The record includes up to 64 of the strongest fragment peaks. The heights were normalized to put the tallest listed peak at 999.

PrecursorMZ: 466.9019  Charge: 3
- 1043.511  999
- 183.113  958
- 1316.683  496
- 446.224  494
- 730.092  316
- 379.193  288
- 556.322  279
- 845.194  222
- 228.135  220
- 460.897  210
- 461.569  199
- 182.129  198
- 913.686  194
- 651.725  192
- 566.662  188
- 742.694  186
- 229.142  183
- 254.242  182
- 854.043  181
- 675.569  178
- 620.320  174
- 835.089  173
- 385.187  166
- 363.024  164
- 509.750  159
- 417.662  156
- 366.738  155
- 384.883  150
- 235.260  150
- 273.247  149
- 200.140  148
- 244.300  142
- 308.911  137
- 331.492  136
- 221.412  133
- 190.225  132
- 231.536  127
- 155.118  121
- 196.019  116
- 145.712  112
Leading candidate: QVQSQAHGLQM[+15.9949]R
Certainty: 0.90
Runners-up: nothing close
Mods: oxidation on M11 | Intensity explained: 25% | Backbone bonds with an ion: 4 of 11 | Observed mass: 1397.684 Da | Residues whose order the peaks leave open: Q1-V2, S4-A6, G8-R12
Interpreted peaks: {"a2": 200.14, "b2": 228.14, "y6²⁺": 379.19, "precursor-H2O³⁺": 460.90, "y5-CH4SO": 556.32, "y5": 620.32, "y9": 1043.51}

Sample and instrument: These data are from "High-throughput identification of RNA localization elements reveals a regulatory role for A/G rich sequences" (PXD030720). The origin of the sample is Mus musculus. The sample: material: RNA pull-down eluate from differentiated neuronal cell lysate; extract: desthiobiotinylated RNA affinity purification. Proteolysis was carried out with trypsin. Acquired on Q Exactive HF. Peaks come from MaxQuant's processed lists, in which most multiply charged fragments are given as 1+.